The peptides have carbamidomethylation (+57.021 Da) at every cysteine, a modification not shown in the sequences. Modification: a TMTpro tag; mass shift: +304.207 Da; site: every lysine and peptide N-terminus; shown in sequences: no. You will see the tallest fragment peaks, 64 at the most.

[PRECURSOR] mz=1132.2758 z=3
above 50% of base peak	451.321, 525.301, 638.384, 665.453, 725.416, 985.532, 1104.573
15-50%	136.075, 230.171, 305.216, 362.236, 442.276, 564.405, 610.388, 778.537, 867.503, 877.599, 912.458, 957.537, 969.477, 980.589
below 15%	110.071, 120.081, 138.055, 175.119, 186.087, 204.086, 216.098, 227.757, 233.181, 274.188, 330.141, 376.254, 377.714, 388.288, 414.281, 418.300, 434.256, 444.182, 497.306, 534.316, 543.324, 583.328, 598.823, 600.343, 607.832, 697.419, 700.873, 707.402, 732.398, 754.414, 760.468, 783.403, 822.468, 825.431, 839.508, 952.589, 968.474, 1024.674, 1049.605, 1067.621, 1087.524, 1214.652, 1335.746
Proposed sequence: HTGPGLLSM[Oxidation]ANQGQNTNNSQFVITLK
Estimated probability: 99%
Monoisotopic mass: 3393.7960 Da
Bonds covered: 14 of 25
Protein: E3 SUMO-protein ligase RanBP2 (RANBP2, P49792)
Protein's organism: Homo sapiens
Measured neutral mass: 3393.806 Da
Order not shown by the fragments: P4-G5, A10-Q20
Matched peaks: 110.071 Imm-H; 120.081 Imm-F; 186.087 AN internal; 216.098 NT internal; 305.216 tag ion; 330.141 NTN internal; 377.714 b5^2+; 414.281 a1; 434.256 b6^2+; 442.276 b1; 444.182 NTNN internal; 451.321 y1; 534.316 b8^2+; 543.324 b2; 564.405 y2; 598.823 b9-H2O^2+; 600.343 b3; 607.832 b9^2+; 665.453 y3; 754.414 b5; 778.537 y4; 839.508 a6; 867.503 b6; 877.599 y5; 952.589 a7; 980.589 b7; 1024.674 y6; 1049.605 b8-H2O; 1067.621 b8; 1214.652 b9; 1335.746 b11-CH4SO

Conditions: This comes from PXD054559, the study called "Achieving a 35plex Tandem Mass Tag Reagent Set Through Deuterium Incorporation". The sample was obtained from Homo sapiens. Sample details: material: cells. Protease used: trypsin. How were the ions fragmented? By HCD.